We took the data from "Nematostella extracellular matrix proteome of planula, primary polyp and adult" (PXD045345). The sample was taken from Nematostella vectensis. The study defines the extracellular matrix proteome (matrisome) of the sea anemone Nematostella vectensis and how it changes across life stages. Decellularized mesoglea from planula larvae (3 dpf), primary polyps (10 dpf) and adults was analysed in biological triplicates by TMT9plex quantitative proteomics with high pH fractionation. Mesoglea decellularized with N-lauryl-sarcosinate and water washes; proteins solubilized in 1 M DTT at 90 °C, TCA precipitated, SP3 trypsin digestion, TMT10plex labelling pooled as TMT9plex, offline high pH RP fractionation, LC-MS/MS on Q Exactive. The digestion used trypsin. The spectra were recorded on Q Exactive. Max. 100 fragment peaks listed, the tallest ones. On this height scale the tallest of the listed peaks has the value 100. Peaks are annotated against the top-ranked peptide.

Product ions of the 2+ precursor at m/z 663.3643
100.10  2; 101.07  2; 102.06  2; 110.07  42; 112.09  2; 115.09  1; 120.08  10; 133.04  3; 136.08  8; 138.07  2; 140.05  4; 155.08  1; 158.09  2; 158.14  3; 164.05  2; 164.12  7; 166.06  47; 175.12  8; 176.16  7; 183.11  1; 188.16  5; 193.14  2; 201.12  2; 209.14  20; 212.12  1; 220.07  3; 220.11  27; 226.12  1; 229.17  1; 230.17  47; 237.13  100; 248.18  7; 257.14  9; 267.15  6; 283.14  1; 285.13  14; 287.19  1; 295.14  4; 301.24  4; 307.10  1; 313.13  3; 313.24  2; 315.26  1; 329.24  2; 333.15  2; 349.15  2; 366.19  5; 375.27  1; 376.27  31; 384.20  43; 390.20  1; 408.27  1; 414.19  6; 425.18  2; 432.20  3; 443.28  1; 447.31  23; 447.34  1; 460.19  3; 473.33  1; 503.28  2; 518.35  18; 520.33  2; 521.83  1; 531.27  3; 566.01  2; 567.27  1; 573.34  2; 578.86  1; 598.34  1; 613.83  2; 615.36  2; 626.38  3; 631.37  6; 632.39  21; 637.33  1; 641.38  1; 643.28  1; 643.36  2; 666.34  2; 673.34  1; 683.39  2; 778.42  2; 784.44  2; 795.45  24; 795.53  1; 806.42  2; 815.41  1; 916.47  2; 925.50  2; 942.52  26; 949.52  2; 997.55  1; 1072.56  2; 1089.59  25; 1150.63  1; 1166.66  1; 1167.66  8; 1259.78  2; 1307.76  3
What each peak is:
* 376.27 = y1 +K[TMT6plex]
* 447.31 = y2 +A
* 518.35 = y3 +A
* 632.39 = y4 +N
* 795.45 = y5 +Y
* 942.52 = y6 +F
* 1089.59 = y7 +F
* 613.83 = y8 2+ +H
* 237.13 = b2 +VH
* 384.20 = b3 +F
* 531.27 = b4 +F
* 615.36 = y4-NH3
* 778.42 = y5-NH3
* 925.50 = y6-NH3
* 1072.56 = y7-NH3
* 366.19 = b3-H2O
* 209.14 = a2
* 503.28 = a4
* 257.14 = internal-HF-CO
* 267.15 = internal-FF-CO
* 285.13 = internal-HF
* 295.14 = internal-FF
* 349.15 = internal-YNA
* 425.18 = internal-FYN
* 432.20 = internal-HFF
* 110.07 = imm. H
* 120.08 = imm. F
* 136.08 = imm. Y
* 230.17 = intact tag
Candidates, best first: {"VHFFYNAAK[TMT6plex]": "confident"}
PTMs: a TMT 6/10/11-plex tag on K9; Formula: C62[13C]4H93N14[15N]O14; Explained intensity: 68%; Backbone bonds with an ion: 8 of 8; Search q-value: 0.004